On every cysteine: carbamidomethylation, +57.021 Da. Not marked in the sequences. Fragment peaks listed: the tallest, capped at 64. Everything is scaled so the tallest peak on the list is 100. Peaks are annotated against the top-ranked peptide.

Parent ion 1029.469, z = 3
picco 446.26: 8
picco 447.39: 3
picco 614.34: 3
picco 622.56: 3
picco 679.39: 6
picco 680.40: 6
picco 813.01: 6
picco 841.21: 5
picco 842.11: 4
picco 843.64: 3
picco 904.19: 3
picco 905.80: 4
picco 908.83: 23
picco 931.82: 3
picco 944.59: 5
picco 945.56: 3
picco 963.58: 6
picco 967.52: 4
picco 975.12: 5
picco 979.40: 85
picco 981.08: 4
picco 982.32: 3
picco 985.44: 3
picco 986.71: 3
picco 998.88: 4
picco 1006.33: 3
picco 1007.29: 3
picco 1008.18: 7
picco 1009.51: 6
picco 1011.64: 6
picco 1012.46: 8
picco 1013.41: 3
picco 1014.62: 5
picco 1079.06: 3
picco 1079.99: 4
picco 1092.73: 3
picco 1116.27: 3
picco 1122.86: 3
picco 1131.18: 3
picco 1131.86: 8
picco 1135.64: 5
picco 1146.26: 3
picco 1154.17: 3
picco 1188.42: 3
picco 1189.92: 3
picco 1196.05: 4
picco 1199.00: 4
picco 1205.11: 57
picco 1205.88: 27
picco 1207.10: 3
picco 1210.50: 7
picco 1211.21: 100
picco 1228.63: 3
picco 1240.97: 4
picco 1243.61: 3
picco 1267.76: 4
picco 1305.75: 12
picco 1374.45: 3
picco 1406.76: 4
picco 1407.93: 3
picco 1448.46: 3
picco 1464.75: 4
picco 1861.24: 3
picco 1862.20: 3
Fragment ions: no ion series assigned
Candidate: none found

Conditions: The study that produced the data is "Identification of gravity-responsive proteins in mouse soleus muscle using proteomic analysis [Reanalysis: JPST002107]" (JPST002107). This sample is of Mus musculus origin. Recorded for this sample: strain: C57BL/6J; material: soleus muscle; treatment: hypergravity. Digestion: trypsin. The instrument in this experiment was LTQ Orbitrap Elite. Expect fragment mass errors of up to 0.5 m/z.